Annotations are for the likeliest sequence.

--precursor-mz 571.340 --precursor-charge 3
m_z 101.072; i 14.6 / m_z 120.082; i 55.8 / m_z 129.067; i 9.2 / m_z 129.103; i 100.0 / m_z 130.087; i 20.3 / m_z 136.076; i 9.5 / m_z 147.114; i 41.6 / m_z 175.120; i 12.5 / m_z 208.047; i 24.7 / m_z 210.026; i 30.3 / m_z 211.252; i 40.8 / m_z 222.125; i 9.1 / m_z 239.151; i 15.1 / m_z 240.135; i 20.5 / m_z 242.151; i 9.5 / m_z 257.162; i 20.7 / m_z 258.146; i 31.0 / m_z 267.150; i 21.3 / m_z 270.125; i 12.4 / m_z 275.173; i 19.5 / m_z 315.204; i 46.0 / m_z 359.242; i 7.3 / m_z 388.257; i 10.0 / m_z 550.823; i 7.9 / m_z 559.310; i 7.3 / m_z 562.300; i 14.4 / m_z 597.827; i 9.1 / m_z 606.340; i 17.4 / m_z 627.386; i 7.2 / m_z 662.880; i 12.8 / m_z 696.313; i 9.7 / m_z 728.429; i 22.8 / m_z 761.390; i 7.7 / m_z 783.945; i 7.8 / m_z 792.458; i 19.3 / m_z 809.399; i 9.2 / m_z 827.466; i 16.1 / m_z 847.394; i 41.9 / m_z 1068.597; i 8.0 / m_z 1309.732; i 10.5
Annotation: [(101.072, "imm Q"), (120.082, "imm F"), (129.103, "y1-H2O"), (130.087, "y1-NH3"), (147.114, "y1"), (222.125, "b4-H2O(2+)"), (239.151, "b2-H2O"), (240.135, "b2-NH3"), (242.151, "int(QL)"), (257.162, "b2"), (258.146, "y2-NH3"), (275.173, "y2"), (315.204, "y5(2+)"), (388.257, "y3"), (597.827, "b11-NH3(2+)"), (606.340, "b11(2+)"), (662.880, "b12(2+)"), (728.429, "y13(2+)"), (783.945, "y14-NH3(2+)"), (792.458, "y14(2+)")]
Sequences that fit:
#1 KQFGRPLAANQLIQK (high)
Mods: none
Formula: C77H130N24O20
Calculated mass: 1710.9893 Da
Bond coverage: 7 of 14
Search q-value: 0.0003
Observed mass: 1710.998 Da

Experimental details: Taxonomy: Drosophila melanogaster. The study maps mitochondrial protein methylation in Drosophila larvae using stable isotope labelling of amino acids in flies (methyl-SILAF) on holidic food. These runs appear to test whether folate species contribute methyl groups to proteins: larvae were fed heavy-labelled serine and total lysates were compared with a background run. The sample was digested using trypsin. Fragmented by HCD.